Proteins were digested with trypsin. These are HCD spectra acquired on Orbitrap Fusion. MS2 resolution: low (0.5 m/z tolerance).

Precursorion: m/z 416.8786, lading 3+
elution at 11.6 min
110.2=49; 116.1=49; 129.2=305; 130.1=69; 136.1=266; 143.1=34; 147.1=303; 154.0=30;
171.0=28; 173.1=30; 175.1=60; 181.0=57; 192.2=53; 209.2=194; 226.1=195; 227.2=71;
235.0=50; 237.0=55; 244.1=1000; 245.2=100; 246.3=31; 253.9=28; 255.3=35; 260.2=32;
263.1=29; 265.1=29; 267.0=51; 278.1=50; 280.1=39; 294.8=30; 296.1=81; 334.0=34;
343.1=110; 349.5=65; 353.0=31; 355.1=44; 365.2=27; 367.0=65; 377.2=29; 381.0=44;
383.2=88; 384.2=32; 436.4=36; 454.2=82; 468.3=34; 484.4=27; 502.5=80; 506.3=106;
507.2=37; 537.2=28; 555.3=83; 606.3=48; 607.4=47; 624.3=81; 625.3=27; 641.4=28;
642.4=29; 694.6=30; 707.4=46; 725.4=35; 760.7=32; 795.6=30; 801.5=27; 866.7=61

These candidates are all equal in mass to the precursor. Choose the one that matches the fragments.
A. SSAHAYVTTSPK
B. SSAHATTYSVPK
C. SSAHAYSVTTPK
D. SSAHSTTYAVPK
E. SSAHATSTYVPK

SSAHATSTYVPK, choice E.

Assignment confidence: confident
Annotation: [(244.1, "y_2"), (129.2, "y_1-H2O"), (147.1, "y_1"), (136.1, "imm(Y)"), (226.1, "y_2-H2O"), (343.1, "y_3"), (506.3, "y_4"), (383.2, "b_4"), (555.3, "b_6"), (454.2, "b_5"), (624.3, "b_7-H2O"), (175.1, "b_2"), (278.1, "b_6^2"), (507.2, "y_4 isotope"), (384.2, "b_4 isotope"), (795.6, "y_7"), (642.4, "b_7"), (365.2, "b_4-H2O"), (625.3, "b_7-H2O isotope")]